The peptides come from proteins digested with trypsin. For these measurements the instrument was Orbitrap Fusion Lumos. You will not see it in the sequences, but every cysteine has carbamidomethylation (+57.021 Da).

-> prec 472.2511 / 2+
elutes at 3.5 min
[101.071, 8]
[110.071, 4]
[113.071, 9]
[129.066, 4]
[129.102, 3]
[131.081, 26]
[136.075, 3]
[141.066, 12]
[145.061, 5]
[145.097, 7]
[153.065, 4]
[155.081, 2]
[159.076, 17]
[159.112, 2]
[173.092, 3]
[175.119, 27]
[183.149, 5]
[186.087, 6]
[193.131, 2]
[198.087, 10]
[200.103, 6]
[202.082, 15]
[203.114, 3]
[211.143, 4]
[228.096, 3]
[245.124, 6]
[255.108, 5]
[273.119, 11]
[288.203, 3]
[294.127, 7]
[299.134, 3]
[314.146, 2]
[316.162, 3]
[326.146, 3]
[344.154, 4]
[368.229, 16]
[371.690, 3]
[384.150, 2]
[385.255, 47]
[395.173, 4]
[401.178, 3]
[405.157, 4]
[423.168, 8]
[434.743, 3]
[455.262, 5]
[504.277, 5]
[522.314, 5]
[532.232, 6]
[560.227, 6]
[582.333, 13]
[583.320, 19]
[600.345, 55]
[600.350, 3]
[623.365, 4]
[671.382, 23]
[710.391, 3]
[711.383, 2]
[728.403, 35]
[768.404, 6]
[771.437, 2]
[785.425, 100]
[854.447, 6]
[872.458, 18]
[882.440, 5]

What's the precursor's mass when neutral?
The m/z less the proton mass (1.00728), all multiplied by 2, is 942.488 Da.

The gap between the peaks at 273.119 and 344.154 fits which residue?
The difference is 71.035, which corresponds to alanine (A), residue mass 71.037.

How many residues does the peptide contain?
It has 10 residues.

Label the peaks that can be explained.
  175.119 y1 +R
  288.203 y2 +L
  385.255 y3 +P
  600.345 y5 +QS
  671.382 y6 +A
  728.403 y7 +G
  785.425 y8 +G
  872.458 y9 +S
  159.076 b2 +AS
  273.119 b4 +GG
  344.154 b5 +A
  368.229 y3-NH3
  455.262 y4-NH3
  582.333 y5-H2O
  583.320 y5-NH3
  710.391 y7-H2O
  711.383 y7-NH3
  768.404 y8-NH3
  854.447 y9-H2O
  141.066 b2-H2O
  198.087 b3-H2O
  255.108 b4-H2O
  326.146 b5-H2O
  131.081 a2
  245.124 a4
  316.162 a5
  129.066 int. GA
  145.061 int. SG
  183.149 int. PL-CO
  186.087 int. GGA
  200.103 int. AQ
  202.082 int. SGG
  211.143 int. PL
  314.146 int. GGAQ
  101.071 imm Q

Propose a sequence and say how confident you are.
ASGGAQSPLR [99%]